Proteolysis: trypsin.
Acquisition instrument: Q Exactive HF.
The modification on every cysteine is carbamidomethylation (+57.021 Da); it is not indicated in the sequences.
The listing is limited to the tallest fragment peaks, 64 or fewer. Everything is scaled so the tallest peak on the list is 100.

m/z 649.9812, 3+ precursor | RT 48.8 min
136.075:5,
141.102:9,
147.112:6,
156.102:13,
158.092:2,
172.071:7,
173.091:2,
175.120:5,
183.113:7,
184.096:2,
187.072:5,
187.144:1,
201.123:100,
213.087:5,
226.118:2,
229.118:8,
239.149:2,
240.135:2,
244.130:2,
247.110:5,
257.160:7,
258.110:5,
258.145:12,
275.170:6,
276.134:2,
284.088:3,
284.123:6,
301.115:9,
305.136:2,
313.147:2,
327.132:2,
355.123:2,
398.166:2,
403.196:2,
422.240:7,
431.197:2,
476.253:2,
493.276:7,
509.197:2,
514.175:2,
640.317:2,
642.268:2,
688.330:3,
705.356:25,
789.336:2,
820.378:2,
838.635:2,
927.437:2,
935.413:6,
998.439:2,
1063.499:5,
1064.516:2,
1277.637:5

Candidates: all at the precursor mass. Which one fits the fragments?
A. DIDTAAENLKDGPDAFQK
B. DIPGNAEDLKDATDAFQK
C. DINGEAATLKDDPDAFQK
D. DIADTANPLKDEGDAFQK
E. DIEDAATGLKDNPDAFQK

Answer C: DINGEAATLKDDPDAFQK.

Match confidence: 99%
Identified fragments: y1 at 147.112; y2 at 275.170; y3 at 422.240; y4 at 493.276; y6 at 705.356; y7 at 820.378; y8 at 935.413; y9 at 1063.499; y11 at 1277.637; b2 at 229.118; y2-H2O at 257.160; y2-NH3 at 258.145; y4-NH3 at 476.253; y6-NH3 at 688.330; a2 at 201.123; internal NG at 172.071; internal AT at 173.091; internal GE at 187.072; internal DP at 213.087; internal KD at 244.130; internal GEA at 258.110; internal FQ at 276.134; internal PDA at 284.123; internal NGE at 301.115